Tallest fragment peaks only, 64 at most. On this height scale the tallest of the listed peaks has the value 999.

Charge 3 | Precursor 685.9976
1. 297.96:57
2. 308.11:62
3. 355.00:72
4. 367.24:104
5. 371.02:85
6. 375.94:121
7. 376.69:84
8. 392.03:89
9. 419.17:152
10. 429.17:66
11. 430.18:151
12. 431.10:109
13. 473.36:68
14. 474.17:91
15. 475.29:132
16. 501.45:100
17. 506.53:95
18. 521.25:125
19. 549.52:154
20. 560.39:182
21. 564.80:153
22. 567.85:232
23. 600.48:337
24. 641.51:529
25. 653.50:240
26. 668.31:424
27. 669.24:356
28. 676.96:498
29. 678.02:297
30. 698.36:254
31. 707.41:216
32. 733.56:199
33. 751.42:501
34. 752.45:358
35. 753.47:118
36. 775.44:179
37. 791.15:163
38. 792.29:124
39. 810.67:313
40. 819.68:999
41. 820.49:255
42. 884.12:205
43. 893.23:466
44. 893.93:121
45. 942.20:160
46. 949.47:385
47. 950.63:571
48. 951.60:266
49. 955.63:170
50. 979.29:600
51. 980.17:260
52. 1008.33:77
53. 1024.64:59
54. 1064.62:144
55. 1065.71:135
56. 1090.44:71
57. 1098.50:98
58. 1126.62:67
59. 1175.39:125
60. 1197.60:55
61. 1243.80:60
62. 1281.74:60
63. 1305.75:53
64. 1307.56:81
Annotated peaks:
  355.00 y3
  419.17 b4
  475.29 y9++
  641.51 y11++
  653.50 b12++
  733.56 y13++
  751.42 y7
  775.44 b8
  791.15 y14++
  819.68 y15++
  884.12 y16-H2O++
  893.23 y16++
  949.47 y9
  950.63 y17++
  955.63 b18++
  979.29 y18++
  1090.44 b10-NH3
  1281.74 y11
  1305.75 b12
Rank 1: VGDFGDAINW[+31.9898]PTPGEIAHK 85%
PTMs: dioxidation on W10; Bond coverage: 11 of 18; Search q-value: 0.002; Protein match: La-related protein 1 (LARP1, Q6PKG0); Species: Homo sapiens; Observed mass: 2054.971 Da; Order taken from the database: A7-I8, N9-W10, P11-T12, P13-I16, A17-H18

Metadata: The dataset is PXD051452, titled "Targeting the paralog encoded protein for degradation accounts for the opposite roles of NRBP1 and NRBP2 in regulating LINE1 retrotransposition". Taxonomy: Homo sapiens. The study asks how the paralogous pseudokinases NRBP1 and NRBP2 regulate LINE1 retrotransposition. Endogenous NRBP1/2 was immunoprecipitated from MCF-7 cells with an antibody recognising both proteins and compared with a normal rabbit IgG control, in three replicates, to define the interactome. The sample: strain: MCF-7; material: cells; extract: immunoprecipitate, in-gel trypsin digest. The proteins had been digested by trypsin. Low-resolution MS/MS; allow 0.5 m/z on fragment masses.